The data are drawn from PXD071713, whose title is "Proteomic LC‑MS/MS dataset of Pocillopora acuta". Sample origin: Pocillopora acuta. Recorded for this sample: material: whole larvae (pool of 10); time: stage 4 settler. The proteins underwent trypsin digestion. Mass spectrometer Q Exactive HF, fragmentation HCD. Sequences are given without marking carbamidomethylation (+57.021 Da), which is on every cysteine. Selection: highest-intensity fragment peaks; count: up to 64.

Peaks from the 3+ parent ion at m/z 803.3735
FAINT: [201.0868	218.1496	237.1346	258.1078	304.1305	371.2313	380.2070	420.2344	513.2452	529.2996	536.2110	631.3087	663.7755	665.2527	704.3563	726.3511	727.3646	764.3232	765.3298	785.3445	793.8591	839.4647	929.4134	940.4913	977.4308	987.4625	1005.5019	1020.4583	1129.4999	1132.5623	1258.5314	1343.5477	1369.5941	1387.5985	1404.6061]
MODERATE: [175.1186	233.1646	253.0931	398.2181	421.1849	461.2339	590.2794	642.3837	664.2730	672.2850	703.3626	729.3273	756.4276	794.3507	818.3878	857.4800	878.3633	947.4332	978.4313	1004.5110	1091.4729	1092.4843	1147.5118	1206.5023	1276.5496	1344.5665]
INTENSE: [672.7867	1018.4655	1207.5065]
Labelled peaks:
- 218.1496: y2
- 371.2313: b3
- 420.2344: b8-H2O²⁺
- 461.2339: y4
- 529.2996: b5
- 590.2794: y5
- 631.3087: b11²⁺
- 642.3837: b6
- 703.3626: y6
- 756.4276: b7
- 818.3878: y7
- 839.4647: b8-H2O
- 857.4800: b8
- 929.4134: y8-H2O
- 947.4332: y8
- 1004.5110: b9
- 1018.4655: y9
- 1129.4999: y10-H2O
- 1132.5623: b10
- 1147.5118: y10
- 1258.5314: y11-H2O
- 1276.5496: y11
- 1387.5985: y12-NH3
- 1404.6061: y12
Top candidate: KLEGTINTM(+15.99)QEEAEDLENEAK
Reliability: 99%
PTMs: oxidation on M9
Calculated mass: 2407.1061 Da
Precursor error: -3.1 ppm
Matched intensity: 37%
Cleavages seen: 15 of 20
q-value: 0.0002
Source protein: Myosin motor domain-containing protein (pdam_00004233, A0A3M6UH47)
Observed mass: 2407.099 Da